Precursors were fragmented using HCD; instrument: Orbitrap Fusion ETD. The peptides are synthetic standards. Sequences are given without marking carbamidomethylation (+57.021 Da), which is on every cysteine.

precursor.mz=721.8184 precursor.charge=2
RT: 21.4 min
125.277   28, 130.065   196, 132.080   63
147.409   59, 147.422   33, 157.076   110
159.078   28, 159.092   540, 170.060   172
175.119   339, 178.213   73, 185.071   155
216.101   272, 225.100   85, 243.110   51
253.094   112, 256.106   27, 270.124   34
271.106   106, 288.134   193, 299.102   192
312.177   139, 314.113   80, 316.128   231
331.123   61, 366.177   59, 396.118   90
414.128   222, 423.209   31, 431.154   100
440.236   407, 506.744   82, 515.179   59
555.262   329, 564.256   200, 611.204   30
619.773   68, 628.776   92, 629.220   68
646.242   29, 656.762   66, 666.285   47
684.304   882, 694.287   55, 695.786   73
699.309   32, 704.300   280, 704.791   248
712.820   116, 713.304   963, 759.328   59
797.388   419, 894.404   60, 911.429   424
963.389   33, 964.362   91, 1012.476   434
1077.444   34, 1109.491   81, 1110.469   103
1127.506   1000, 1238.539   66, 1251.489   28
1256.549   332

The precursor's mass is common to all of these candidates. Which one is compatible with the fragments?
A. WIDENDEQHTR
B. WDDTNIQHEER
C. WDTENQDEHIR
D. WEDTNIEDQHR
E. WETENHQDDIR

D, that is, WEDTNIEDQHR.

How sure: high
Labelled peaks:
  159.09 W immonium
  175.12 y_1
  216.10 int. TN
  288.13 a_2
  312.18 y_2
  316.13 b_2
  331.12 int. DTN
  423.21 y_3-NH3
  431.15 b_3
  440.24 y_3
  506.74 y_8²⁺
  555.26 y_4
  564.26 y_9²⁺
  619.77 y_10-H2O²⁺
  628.78 y_10²⁺
  629.22 b_5-NH3
  646.24 b_5
  684.30 y_5
  713.30 parent-NH3²⁺
  759.33 b_6
  797.39 y_6
  894.40 y_7-NH3
  911.43 y_7
  1012.48 y_8
  1109.49 y_9-H2O
  1110.47 y_9-NH3
  1127.51 y_9
  1238.54 y_10-H2O
  1251.49 b_10-NH3
  1256.55 y_10